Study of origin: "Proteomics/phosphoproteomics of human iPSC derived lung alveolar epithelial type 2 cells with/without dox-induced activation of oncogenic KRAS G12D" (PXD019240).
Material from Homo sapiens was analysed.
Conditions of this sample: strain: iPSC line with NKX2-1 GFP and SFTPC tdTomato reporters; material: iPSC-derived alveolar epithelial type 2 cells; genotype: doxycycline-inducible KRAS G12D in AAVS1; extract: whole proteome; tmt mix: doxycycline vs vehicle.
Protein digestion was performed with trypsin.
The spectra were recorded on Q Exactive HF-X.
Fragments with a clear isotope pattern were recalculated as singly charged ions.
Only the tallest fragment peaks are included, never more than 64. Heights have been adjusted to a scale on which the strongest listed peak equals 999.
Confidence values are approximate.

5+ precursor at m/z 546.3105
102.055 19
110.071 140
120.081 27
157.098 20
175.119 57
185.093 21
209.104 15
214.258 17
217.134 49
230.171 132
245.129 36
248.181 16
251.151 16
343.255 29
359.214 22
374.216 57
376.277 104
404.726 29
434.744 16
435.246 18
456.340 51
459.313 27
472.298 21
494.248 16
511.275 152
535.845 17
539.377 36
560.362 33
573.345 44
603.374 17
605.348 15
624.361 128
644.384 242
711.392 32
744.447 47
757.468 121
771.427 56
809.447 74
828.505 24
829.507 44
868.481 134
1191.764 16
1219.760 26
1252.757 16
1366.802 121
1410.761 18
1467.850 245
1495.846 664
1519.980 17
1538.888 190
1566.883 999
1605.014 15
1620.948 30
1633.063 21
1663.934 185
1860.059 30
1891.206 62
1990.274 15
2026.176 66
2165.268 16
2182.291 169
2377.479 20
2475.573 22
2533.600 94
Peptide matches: {"[+229.1629]-WK[+229.1629]RPPENEAPPVPFLHAQR": 0.99}
Monoisotopic mass: 2726.5175 Da
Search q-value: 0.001
Source protein: GPI-anchor transamidase component PIGT (PIGT, Q969N2)
Residues: 338-356
Residues the ladder does not order: W1-E6, P11-V12, A17-Q18
Marked peaks: 102.06 [imm E] | 110.07 [imm H] | 120.08 [imm F] | 175.12 [y1] | 209.10 [internal HA] | 217.13 [internal PF-CO] | 230.17 [intact tag] | 245.13 [internal PF] | 251.15 [internal LH] | 374.22 [y3] | 434.74 [y7 2+] | 435.25 [y7 2+ M+1] | 494.25 [y4-NH3] | 511.28 [y4] | 624.36 [y5] | 771.43 [y6] | 868.48 [y7] | 1252.76 [b6] | 1366.80 [b7] | 1467.85 [a8] | 1495.85 [b8] | 1538.89 [a9] | 1566.88 [b9] | 1663.93 [b10] | 1860.06 [b12]